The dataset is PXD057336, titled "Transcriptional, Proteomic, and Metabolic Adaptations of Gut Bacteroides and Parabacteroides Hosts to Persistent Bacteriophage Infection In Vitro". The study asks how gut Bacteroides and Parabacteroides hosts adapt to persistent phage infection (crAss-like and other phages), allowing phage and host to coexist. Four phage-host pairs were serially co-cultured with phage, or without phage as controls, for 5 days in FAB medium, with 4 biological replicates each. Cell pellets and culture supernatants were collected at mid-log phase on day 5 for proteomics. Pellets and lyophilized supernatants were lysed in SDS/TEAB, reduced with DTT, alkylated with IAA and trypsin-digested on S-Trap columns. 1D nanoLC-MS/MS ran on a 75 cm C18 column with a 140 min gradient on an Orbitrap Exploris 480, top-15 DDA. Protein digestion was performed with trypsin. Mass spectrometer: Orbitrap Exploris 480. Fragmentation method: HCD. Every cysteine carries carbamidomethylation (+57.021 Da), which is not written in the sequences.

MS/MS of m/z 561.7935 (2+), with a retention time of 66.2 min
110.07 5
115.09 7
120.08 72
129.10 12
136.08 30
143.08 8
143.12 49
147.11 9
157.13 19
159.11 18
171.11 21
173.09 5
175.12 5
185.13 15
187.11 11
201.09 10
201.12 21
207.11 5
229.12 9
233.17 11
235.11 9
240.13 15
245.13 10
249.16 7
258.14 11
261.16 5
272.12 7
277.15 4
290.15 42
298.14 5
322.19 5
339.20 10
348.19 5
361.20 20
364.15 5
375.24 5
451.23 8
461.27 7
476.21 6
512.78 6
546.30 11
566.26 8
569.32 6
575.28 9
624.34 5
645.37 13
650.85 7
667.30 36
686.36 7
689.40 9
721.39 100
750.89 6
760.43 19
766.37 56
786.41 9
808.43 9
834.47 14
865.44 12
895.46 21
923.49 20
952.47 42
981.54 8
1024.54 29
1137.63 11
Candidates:
1. GISVVTDEFR: firm
PTMs: none
Elemental formula: C49H79N13O17
Precursor error: +0.7 ppm
Intensity explained: 35%
Bond coverage: 8 of 9
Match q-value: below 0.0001
Source protein: Hydroxylamine reductase (hcp, A0A6N2UY24)
Location: 45-54
Neutral mass: 1121.572 Da
Assignments:
120.08	imm F
143.12	a2
171.11	b2
175.12	y1
240.13	b3-18
258.14	b3
322.19	y2
339.20	b4-18
451.23	y3
566.26	y4
667.30	y5
766.37	y6
865.44	y7
952.47	y8
Further peaks fit a co-eluting peptide: AAFLPYTNVK [z=2] - b2 143.08, y1 147.11, b3 290.15, y4 461.27, y5 624.34, y6 721.39, y7 834.47, y8 981.54